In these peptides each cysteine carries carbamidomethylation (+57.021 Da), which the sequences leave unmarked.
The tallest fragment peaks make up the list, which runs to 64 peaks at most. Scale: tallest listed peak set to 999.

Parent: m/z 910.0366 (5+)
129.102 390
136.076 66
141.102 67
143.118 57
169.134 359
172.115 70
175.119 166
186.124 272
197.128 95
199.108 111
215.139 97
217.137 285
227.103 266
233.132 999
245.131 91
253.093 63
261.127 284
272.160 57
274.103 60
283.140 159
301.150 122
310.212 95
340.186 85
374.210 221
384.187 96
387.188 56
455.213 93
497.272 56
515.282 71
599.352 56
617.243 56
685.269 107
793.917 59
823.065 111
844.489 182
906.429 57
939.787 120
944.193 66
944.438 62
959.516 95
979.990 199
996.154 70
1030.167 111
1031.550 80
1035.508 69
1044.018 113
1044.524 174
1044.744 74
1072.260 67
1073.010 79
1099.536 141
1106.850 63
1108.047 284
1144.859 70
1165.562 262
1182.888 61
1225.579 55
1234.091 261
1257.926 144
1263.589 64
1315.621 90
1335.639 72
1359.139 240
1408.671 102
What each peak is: 136.076 = imm Y; 175.119 = y1; 186.124 = int. GK; 197.128 = b2-CH4SO; 199.108 = int. PE-CO; 215.139 = int. LT; 227.103 = int. PE; 233.132 = a2; 253.093 = int. HD; 261.127 = b2; 272.160 = int. TGL; 274.103 = int. TDG; 301.150 = int. DGK; 310.212 = b3-CH4SO; 340.186 = int. PEI; 374.210 = b3; 387.188 = int. LTDG; 455.213 = int. PEID; 685.269 = int. PEIDDD; 823.065 = y21+++; 844.489 = y7; 906.429 = y23+++; 959.516 = y8; 979.990 = y17++; 996.154 = y26+++; 1035.508 = y18-NH3++; 1044.018 = y18++; 1044.524 = y18++ isotope; 1099.536 = y19-NH3++; 1108.047 = y19++; 1144.859 = y30+++; 1165.562 = y20++; 1225.579 = y32+++; 1234.091 = y21++; 1257.926 = y33+++; 1315.621 = y22++; 1359.139 = y23++; 1408.671 = y24++
Candidate: M[Oxidation]ILTDGKPEIDDDTGLVSYHDQQGNAMQINRDDVSQIIER, probability 0.90
Modifications: oxidation on M1
Calculated mass: 4545.1388 Da
Precursor mass error: +1.7 ppm
Share of listed intensity explained: 68%
Backbone bonds with an ion: 17 of 39
Taxon: Escherichia coli
Measured neutral mass: 4545.147 Da
Residues the ladder does not order: M1-I2, T4-K7, E9-I10, D11-T14, G15-L16, G24-D32, V34-E39

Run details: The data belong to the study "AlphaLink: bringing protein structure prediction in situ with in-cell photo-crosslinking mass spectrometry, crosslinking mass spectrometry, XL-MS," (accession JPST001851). Taxon: Escherichia coli. Photo-leucine labelled E. coli UV-crosslinked in cells; membrane enrichment, SDS-PAGE in-gel trypsin digestion, SCX then SEC fractionation; C18 nanoLC on Orbitrap Fusion Lumos, DDA, decision-tree HCD, Orbitrap MS2. Experimental condition: run type: fraction series; strain: K12; material: cells; treatment: photo-leucine labelling and in-cell UV crosslinking; dose: 0.75 mM photo-leucine; time: 22 h growth; medium: M9 minimal medium with 0.2% glucose; extract: membrane fraction, crosslinked peptides enriched by SCX and SEC; fraction: SCX18_SEC6. Digested with trypsin. For these measurements the instrument was Orbitrap Fusion Lumos.